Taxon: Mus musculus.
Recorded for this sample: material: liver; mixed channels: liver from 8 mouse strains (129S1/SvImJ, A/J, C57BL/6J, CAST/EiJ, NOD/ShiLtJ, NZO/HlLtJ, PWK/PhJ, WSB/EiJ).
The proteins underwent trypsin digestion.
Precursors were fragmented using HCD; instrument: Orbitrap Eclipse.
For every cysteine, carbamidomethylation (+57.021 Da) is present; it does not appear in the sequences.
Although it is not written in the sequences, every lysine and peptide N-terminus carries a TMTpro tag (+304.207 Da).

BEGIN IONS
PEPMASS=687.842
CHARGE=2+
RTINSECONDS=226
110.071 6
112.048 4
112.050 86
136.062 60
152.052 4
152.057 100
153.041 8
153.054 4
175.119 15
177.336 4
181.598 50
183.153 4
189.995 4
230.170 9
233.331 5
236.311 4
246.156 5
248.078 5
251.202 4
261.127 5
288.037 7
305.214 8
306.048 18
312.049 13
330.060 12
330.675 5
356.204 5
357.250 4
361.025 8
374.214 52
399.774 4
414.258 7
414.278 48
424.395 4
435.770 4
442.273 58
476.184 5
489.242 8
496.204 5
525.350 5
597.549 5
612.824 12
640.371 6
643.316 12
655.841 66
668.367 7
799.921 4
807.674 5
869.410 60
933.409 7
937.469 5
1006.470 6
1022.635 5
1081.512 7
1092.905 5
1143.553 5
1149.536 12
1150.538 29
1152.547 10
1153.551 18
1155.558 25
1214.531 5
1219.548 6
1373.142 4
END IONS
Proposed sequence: HPEM[Oxidation]ADQAR (confidence 0.99)
Molecular formula: C50[13C]7H92N16[15N]2O19S
Bond coverage: 6 of 8
Neutral mass: 1373.669 Da
Order taken from the database: P2-E3, M4-A5
Fragment assignments: immonium H 110.071; y1 175.119; y2 246.156; tag ion 305.214; y3-H2O 356.204; y3 374.214; a1 414.278; b1 442.273; y4 489.242; a3 640.371; y6-CH4SO 643.316; precursor-CH4SO++ 655.841; b3 668.367; y8-CH4SO 869.410; y8 933.409; b6-CH4SO 937.469